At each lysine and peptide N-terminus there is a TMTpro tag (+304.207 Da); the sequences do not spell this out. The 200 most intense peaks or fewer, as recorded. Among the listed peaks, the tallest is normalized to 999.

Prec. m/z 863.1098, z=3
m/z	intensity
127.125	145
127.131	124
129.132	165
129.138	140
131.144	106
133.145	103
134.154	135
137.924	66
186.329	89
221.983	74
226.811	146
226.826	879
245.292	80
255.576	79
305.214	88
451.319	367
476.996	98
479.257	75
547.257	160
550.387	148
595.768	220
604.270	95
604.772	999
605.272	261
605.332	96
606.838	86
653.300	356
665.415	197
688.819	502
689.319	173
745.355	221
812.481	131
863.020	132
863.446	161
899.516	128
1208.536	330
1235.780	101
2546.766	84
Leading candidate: YHTEEEDPALAQSFDVK, 99%
Bond coverage: 11 of 16
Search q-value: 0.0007
From protein: FecR protein domain-containing protein (Bd1118, Q6MNW2)
Fragment matches: y1 = 451.319, y2 = 550.387, y3 = 665.415, y4 = 812.481, y5 = 899.516, b2 = 605.332, b6 2+ = 547.257, b7 = 1208.536, b7 2+ = 604.772, b8 2+ = 653.300, b9 2+ = 688.819, b10 2+ = 745.355, b7-H2O 2+ = 595.768, cleaved tag = 305.214, tag reporter = 127.125, tag reporter = 127.131, tag reporter = 129.132, tag reporter = 129.138, tag reporter = 131.144, tag reporter = 133.145, tag reporter = 134.154, b7 2+ 13C = 605.272, b9 2+ 13C = 689.319

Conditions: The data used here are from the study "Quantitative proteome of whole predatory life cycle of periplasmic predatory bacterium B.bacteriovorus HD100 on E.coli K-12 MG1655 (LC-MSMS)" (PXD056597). Sample source (organism): Bdellovibrio bacteriovorus HD100. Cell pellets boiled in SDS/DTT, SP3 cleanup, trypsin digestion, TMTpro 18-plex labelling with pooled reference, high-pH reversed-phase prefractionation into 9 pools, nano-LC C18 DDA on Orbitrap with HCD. Experimental condition: strain: HD100 and K-12 MG1655; material: cell pellet; genotype: wild type; medium: Ca/HEPES buffer. The proteins were cleaved with trypsin. MS/MS acquired on Orbitrap Fusion Lumos.